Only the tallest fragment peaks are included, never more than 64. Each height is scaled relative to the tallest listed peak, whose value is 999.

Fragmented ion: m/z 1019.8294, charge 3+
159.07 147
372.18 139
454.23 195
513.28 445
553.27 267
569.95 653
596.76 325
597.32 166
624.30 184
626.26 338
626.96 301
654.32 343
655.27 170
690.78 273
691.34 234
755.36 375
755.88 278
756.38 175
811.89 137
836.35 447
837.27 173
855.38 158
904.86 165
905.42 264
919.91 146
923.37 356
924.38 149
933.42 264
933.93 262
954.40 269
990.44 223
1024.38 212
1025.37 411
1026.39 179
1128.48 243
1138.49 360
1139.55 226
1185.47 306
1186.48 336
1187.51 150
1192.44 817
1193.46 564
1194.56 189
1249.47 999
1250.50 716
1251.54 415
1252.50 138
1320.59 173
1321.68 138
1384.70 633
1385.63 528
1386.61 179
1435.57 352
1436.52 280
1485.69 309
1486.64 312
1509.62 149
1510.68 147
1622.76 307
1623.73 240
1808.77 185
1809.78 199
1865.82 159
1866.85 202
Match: RPQSGEEAVALLEELWGPATSPDGSSAM(+15.99)R
Est. probability: 0.99
Modified residues: oxidation on M28
Chemical formula: C129H205N37O47S
Assigned peaks:
624.30: y6
836.35: y8
923.37: y9
1024.38: y10
1192.44: y12
596.76: y12(2+)
1249.47: y13
1435.57: y14
855.38: b8
954.40: b9
1025.37: b10
513.28: b10(2+)
1138.49: b11
569.95: b11(2+)
626.26: b12(2+)
690.78: b13(2+)
1509.62: b14
755.36: b14(2+)
1622.76: b15
811.89: b15(2+)
1808.77: b16
905.42: b16(2+)
1865.82: b17
933.42: b17(2+)
1128.48: y22-H2O(2+)
159.07: imm W
924.38: y9 iso1
1026.39: b10 iso1
1139.55: b11 iso1
1193.46: y12 iso1
1250.50: y13 iso1
1436.52: y14 iso1
1510.68: b14 iso1
1623.73: b15 iso1
1809.78: b16 iso1
1866.85: b17 iso1

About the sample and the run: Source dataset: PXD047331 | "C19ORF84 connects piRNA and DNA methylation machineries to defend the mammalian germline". The sample is from Mus musculus. Digestion of the proteins employed trypsin. Setup: Orbitrap Fusion Lumos, HCD. Fragment m/z values are accurate only to about 0.5.